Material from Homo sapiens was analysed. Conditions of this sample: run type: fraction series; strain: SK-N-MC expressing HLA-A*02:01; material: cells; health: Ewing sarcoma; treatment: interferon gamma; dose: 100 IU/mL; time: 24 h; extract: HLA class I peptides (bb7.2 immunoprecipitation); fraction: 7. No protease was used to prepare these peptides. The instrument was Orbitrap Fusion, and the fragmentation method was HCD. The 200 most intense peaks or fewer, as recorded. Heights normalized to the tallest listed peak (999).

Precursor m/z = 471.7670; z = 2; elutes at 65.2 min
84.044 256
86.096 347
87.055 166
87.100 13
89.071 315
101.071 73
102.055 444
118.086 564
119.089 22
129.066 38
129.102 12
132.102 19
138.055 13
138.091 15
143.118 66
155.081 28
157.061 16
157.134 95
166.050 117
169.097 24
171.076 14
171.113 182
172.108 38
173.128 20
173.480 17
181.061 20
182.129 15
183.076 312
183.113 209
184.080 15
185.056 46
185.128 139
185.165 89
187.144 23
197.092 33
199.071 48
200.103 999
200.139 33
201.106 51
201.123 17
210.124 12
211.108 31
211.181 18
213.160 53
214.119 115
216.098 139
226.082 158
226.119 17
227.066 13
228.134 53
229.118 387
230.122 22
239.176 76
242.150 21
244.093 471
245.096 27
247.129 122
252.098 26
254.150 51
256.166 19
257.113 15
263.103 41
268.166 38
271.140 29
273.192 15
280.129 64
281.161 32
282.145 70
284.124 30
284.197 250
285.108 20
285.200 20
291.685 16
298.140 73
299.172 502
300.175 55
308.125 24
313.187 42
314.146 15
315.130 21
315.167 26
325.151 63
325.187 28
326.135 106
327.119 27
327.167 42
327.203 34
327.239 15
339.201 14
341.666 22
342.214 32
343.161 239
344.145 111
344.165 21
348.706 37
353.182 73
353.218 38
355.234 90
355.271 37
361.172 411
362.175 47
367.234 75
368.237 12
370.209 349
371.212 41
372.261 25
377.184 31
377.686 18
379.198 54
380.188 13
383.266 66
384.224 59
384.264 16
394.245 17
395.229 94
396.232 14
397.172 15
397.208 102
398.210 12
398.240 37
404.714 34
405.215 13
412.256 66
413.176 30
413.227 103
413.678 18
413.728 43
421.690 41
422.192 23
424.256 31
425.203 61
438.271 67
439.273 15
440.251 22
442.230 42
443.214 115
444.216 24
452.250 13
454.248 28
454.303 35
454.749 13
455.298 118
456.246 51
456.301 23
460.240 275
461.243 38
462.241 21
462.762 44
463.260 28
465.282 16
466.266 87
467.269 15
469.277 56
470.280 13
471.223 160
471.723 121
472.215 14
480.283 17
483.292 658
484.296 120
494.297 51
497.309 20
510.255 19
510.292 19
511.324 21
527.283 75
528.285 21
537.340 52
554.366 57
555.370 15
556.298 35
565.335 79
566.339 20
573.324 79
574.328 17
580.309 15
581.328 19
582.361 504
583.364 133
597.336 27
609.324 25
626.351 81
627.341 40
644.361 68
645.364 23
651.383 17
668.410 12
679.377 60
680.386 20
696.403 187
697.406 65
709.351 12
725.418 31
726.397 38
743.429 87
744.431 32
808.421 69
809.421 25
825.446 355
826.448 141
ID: AQVALVNEV (prob. 0.99)
Monoisotopic mass: 941.5182 Da
Error: +1.3 ppm
Intensity explained: 73%
Bond coverage: 7 of 8
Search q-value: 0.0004
Protein match: E3 ubiquitin-protein ligase HUWE1 (HUWE1, Q7Z6Z7)
Location: 2148-2156
Taxon: Homo sapiens
Precursor neutral mass: 941.519 Da
Assigned peaks:
mz,ion
84.044,imm(E-H2O)
86.096,imm(L/I)
87.055,imm(N)
87.100,imm(L/I) iso1
101.071,imm(Q)
102.055,imm(E)
118.086,y1
119.089,y1 iso1
143.118,internal-VA-CO
157.134,internal-AL-CO
171.113,internal-VA
172.108,a2
183.076,b2-NH3
184.080,b2-NH3 iso1
185.128,internal-AL
185.165,internal-LV-CO
200.103,b2
200.139,internal-QV-CO
201.106,b2 iso1
213.160,internal-LV
214.119,internal-VN
216.098,internal-NE-CO
226.082,internal-NE-H2O
228.134,internal-QV
229.118,y2-H2O
230.122,y2-H2O iso1
244.093,internal-NE
245.096,internal-NE iso1
247.129,y2
281.161,b3-H2O
282.145,b3-NH3
284.197,internal-VAL
285.200,internal-VAL iso1
299.172,b3
300.175,b3 iso1
327.203,internal-LVN
342.214,a4
343.161,y3-H2O
344.145,y3-NH3
344.165,y3-H2O iso1
353.182,b4-NH3
361.172,y3
362.175,y3 iso1
370.209,b4
371.212,b4 iso1
383.266,internal-VALV
398.240,internal-ALVN
412.256,internal-QVAL
442.230,y4-H2O
443.214,y4-NH3
444.216,y4-NH3 iso1
455.298,a5
456.246,internal-LVNE
456.301,a5 iso1
460.240,y4
461.243,y4 iso1
462.762,prec-H2O^2
463.260,prec-H2O^2 iso1
465.282,b5-H2O
466.266,b5-NH3
467.269,b5-NH3 iso1
483.292,b5
484.296,b5 iso1
554.366,a6
555.370,a6 iso1
556.298,y5-NH3
565.335,b6-NH3
566.339,b6-NH3 iso1
573.324,y5
574.328,y5 iso1
582.361,b6
583.364,b6 iso1
626.351,y6-H2O
627.341,y6-NH3
644.361,y6
645.364,y6 iso1
668.410,a7
679.377,b7-NH3
680.386,b7-NH3 iso1
696.403,b7
697.406,b7 iso1
725.418,y7-H2O
726.397,y7-NH3
743.429,y7
744.431,y7 iso1
808.421,b8-NH3
809.421,b8-NH3 iso1
825.446,b8
826.448,b8 iso1